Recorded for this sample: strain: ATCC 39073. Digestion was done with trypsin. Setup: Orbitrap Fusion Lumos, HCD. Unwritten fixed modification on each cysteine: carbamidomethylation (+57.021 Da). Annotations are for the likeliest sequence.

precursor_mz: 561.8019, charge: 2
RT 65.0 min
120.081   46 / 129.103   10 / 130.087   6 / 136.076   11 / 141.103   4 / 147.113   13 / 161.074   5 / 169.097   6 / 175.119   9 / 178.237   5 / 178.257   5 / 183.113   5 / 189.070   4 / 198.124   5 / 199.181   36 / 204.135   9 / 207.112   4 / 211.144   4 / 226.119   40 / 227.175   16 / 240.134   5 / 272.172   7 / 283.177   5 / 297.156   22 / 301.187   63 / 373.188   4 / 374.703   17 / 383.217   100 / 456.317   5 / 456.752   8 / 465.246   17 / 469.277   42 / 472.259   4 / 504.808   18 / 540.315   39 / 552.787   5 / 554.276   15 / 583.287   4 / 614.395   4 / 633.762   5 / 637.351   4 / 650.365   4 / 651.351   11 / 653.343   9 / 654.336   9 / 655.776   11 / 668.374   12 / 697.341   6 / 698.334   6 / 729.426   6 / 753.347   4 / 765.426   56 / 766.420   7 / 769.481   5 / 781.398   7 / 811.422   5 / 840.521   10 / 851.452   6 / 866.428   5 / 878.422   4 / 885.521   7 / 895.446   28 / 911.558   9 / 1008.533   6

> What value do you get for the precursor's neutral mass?
Take the m/z, subtract 1.00728, multiply what remains by 2, and you get 1121.589 Da.

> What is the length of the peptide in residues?
It contains 11 residues.

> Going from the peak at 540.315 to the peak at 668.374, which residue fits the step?
The spacing of 128.059 matches glutamine (Q), whose residue mass is 128.059.

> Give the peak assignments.
- 147.113: y1 +K
- 204.135: y2 +G
- 301.187: y3 +P
- 469.277: y5 +PA
- 540.315: y6 +A
- 668.374: y7 +Q
- 765.426: y8 +P
- 383.217: y8^2+
- 456.752: y9^2+ +F
- 583.287: b5
- 129.103: y1-H2O
- 130.087: y1-NH3
- 283.177: y3-H2O
- 651.351: y7-NH3
- 374.703: y8-NH3^2+
- 183.113: a2
- 141.103: int AP-CO
- 169.097: int AP
- 198.124: int PQ-CO
- 226.119: int PQ
- 240.134: int APA
- 297.156: int PQA
- 373.188: int FPQ
- 465.246: int PQAPA
- 472.259: int VFPQ
- 120.081: Imm-F

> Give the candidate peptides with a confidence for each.
[Gln->pyro-Glu]-QVFPQAPAPGK
Conf.: almost certain, 99%
Could also be: n/a
Probably co-isolated: ILNQVFTMR (2+), giving y1 175.119, b2 227.175, y4 554.276, y5 653.343, y6 781.398, y7 895.446, y8 1008.533